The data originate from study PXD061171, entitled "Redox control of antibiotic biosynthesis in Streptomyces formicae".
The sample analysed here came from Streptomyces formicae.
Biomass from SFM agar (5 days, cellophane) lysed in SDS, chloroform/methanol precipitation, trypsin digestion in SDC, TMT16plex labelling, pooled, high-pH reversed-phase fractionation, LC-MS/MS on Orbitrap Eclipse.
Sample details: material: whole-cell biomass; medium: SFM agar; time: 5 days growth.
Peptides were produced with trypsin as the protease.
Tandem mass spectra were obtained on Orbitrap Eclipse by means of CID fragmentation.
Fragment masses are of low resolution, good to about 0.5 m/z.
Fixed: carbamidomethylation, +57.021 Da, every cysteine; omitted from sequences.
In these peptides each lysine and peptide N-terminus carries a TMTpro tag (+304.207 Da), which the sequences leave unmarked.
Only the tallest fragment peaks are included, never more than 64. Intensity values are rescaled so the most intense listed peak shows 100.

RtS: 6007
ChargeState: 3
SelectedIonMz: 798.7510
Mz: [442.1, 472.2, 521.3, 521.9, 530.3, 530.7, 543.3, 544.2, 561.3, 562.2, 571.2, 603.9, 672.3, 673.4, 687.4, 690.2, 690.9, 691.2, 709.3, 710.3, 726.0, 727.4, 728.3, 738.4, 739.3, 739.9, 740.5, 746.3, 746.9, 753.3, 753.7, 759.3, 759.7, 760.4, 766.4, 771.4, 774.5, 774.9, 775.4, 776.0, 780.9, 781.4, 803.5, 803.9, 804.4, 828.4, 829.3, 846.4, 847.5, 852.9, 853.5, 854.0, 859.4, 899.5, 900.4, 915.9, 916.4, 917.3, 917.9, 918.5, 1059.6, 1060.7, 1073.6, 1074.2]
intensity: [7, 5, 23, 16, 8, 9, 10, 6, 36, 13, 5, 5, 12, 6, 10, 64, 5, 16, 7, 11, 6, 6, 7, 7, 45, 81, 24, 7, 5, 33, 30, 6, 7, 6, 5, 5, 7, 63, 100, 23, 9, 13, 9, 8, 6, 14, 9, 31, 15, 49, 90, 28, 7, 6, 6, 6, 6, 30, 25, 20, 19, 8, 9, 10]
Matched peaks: 561.3 = y5, 690.2 = y6 +E, 846.4 = y8 +GV, 917.3 = y9 +A, 859.4 = b6, 1059.6 = b8 +TV, 739.9 = b12^2, 774.9 = b13^2 +A, 803.5 = b14^2 +G, 853.5 = b15^2 +V, 917.9 = b16^2 +E, 543.3 = y5-H2O, 672.3 = y6-H2O, 771.4 = y7-H2O, 828.4 = y8-H2O, 899.5 = y9-H2O, 900.4 = y9-NH3, 1073.6 = b19^2 or y11, 562.2 = y5+i, 673.4 = y6-H2O+i, 847.5 = y8+i, 1060.7 = b8+i
Top candidate: VLDGAVTVFDGVAGVEPQSET
Est. probability: 90%
PTMs: only the fixed ones
Monoisotopic mass: 2393.2287 Da
Explained intensity: 47%
Backbone bonds with an ion: 7 of 20
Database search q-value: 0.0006
Protein: Elongation factor G (fusA, A0ABY3WDV1)
Residues: 103-123
Precursor neutral mass: 2393.231 Da
Termini: one end was not made by the enzyme